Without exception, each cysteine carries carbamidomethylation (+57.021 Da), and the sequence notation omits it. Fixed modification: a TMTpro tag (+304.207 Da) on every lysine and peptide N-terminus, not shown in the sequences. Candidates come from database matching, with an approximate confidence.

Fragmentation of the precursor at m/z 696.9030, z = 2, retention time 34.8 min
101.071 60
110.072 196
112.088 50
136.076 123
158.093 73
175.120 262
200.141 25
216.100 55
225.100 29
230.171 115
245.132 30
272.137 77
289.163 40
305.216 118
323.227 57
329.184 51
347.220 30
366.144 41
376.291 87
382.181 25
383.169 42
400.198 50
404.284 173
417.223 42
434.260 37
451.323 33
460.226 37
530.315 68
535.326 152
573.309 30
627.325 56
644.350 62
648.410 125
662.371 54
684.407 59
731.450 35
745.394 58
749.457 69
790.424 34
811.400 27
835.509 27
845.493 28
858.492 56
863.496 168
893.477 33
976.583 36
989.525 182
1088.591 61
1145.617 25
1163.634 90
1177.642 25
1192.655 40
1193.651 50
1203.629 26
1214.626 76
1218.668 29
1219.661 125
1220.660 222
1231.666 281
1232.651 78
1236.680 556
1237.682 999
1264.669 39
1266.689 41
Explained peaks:
ion	m/z
imm(Q)	101.071
imm(R-NH3)	112.088
y1-NH3+	158.093
y1+	175.120
y2-NH3+	272.137
y2+	289.163
intact tag	305.216
int. LTN	329.184
a1+	376.291
y3-NH3+	400.198
b1+	404.284
y3+	417.223
int. MLTN	460.226
b2+	535.326
y5-NH3+	627.325
y5+	644.350
b3+	648.410
b4-H2O+	731.450
y6+	745.394
b4+	749.457
a5+	835.509
b5-H2O+	845.493
b5+	863.496
b6+	976.583
y8+	989.525
Assignment: VMLTNIQNR
Certainty: very strong, 99%
Chemical formula: C53[13C]7H106N16[15N]2O17S
Calculated monoisotopic mass: 1391.7880 Da
Bond coverage: 8 of 8
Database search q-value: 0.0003
Observed mass: 1391.791 Da

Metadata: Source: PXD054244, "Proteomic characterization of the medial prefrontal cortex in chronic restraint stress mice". In terms of species, the sample is from Mus musculus. Sample details: material: medial prefrontal cortex. The protease here was trypsin. MS/MS acquired on Orbitrap Fusion Lumos.